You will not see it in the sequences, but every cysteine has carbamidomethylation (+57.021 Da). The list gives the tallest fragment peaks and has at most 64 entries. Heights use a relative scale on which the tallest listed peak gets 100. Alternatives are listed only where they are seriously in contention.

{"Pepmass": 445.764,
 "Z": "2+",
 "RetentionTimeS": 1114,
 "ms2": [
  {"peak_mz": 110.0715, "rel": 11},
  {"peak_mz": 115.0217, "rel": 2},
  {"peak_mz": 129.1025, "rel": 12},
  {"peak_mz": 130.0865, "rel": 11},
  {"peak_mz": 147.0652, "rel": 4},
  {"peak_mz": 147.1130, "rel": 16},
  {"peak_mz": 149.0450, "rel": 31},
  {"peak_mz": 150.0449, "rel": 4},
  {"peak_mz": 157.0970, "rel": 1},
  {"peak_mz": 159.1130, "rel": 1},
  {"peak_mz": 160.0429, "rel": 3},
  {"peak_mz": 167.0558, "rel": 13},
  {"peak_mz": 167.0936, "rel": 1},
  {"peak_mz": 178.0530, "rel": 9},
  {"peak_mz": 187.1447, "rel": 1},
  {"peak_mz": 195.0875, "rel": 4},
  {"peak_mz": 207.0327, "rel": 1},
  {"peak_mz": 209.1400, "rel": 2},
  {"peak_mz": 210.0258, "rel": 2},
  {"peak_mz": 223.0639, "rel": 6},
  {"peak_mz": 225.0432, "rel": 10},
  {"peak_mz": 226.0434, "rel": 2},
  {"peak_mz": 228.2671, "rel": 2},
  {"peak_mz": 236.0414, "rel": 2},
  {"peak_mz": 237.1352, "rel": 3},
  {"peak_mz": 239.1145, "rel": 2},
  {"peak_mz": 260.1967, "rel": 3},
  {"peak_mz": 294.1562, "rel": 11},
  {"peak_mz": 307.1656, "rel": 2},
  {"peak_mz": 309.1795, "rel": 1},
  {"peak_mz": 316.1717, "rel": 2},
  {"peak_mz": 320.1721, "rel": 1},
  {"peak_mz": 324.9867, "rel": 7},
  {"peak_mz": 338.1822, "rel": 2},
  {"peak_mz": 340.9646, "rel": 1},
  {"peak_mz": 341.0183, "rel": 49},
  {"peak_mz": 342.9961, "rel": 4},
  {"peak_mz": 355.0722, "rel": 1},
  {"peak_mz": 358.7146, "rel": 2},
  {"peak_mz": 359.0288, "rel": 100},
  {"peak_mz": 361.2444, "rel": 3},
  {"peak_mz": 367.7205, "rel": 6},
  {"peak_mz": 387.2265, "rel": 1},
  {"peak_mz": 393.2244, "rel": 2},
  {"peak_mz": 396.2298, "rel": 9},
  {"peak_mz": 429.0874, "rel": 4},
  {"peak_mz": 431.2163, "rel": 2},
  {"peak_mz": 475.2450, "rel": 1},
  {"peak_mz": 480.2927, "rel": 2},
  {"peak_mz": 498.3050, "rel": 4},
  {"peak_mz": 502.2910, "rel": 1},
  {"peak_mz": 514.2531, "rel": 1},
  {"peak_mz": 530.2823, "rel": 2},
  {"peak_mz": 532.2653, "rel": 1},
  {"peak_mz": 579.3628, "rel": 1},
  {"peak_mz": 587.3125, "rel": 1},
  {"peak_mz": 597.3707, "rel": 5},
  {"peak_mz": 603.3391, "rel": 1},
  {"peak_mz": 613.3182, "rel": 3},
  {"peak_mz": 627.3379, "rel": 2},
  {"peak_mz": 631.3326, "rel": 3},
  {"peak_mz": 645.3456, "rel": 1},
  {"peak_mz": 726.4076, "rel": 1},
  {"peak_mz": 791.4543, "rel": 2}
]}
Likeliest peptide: VGHVHTIK
Reliability: 99%
Next best: nothing close
Modifications: none
Molecular formula: C40H67N13O10
Calculated monoisotopic mass: 889.5134 Da
Peptide ends: one end was not made by the enzyme
Identified fragments: y_1 at 147.1130 | a_2 at 129.1025 | imm(H) at 110.0715 | y_1-NH3 at 130.0865 | b_3 at 294.1562 | y_7²⁺ at 396.2298 | y_6²⁺ at 367.7205 | y_5 at 597.3707 | y_4 at 498.3050 | b_6-H2O at 613.3182 | y_3 at 361.2444 | b_6 at 631.3326 | y_2 at 260.1967 | y_7 at 791.4543 | y_6-H2O²⁺ at 358.7146 | b_4 at 393.2244 | VHT internal at 338.1822 | b_5 at 530.2823 | GHVH internal at 431.2163 | y_4-H2O at 480.2927 | b_6²⁺ at 316.1717 | b_6-H2O²⁺ at 307.1656 | y_5-H2O at 579.3628 | VHT-H2O internal at 320.1721 | y_7-H2O²⁺ at 387.2265 | a_5 at 502.2910 | b_7-H2O at 726.4076 | a_6 at 603.3391 | HVHT internal at 475.2450 | b_2 at 157.0970

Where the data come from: Organism of origin: Temnothorax nylanderi. Digest: trypsin. Measured on Q Exactive HF (HCD).